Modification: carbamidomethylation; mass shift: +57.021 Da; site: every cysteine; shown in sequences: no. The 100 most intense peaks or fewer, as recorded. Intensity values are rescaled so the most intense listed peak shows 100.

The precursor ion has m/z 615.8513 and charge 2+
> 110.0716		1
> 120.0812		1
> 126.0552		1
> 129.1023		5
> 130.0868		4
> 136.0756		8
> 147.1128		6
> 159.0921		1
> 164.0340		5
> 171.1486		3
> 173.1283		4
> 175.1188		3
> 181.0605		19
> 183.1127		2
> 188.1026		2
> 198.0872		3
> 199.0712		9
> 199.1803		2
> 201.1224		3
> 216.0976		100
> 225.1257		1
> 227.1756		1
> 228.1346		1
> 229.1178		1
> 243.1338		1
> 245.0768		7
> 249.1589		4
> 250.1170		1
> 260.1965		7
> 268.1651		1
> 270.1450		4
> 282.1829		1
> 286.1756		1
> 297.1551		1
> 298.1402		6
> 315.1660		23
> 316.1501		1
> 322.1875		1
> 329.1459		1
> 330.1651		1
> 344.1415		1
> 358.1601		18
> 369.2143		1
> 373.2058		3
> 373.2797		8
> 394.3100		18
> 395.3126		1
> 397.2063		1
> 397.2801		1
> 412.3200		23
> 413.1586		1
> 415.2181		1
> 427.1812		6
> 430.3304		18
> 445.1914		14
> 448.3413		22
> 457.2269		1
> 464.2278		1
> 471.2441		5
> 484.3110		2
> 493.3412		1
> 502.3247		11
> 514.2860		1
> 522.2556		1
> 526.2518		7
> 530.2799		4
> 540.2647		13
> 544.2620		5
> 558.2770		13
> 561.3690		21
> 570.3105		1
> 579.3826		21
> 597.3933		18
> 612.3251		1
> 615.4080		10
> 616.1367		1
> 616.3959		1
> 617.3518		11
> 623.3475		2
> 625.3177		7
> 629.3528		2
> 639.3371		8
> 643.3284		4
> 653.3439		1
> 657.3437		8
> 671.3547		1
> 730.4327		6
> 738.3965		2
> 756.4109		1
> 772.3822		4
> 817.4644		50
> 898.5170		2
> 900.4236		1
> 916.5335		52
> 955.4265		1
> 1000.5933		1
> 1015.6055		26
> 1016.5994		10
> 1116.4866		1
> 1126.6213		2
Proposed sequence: SQVVSIDELIK
How sure: firm, 99%
Not ruled out: none in contention
Intensity explained: 53%
Backbone bonds with an ion: 8 of 10
Species: Apis mellifera
Neutral mass: 1229.688 Da
Stretches of unproven order: S1-Q2, I6-D7
Peak identities: 129.1023 = y1-H2O | 130.0868 = y1-NH3 | 147.1128 = y1 | 173.1283 = int SI-CO | 183.1127 = int SI-H2O | 188.1026 = a2 | 198.0872 = b2-H2O | 199.0712 = b2-NH3 | 199.1803 = int LI-CO | 201.1224 = int SI | 216.0976 = b2 | 227.1756 = int LI | 228.1346 = int QV | 229.1178 = int ID | 243.1338 = int EL | 245.0768 = int DE | 260.1965 = y2 | 268.1651 = int VVS-H2O | 286.1756 = int VVS | 297.1551 = b3-H2O | 298.1402 = b3-NH3 | 315.1660 = b3 | 316.1501 = int SID | 358.1601 = int IDE | 373.2797 = y3 | 397.2063 = b4-NH3 | 415.2181 = int VSID | 445.1914 = int SIDE | 471.2441 = int IDEL | 484.3110 = y4-H2O | 502.3247 = y4 | 730.4327 = y6 | 817.4644 = y7 | 898.5170 = y8-H2O | 916.5335 = y8 | 1015.6055 = y9

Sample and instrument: The sample material stems from Apis mellifera. Cleavage enzyme: trypsin. Which instrument? Q Exactive.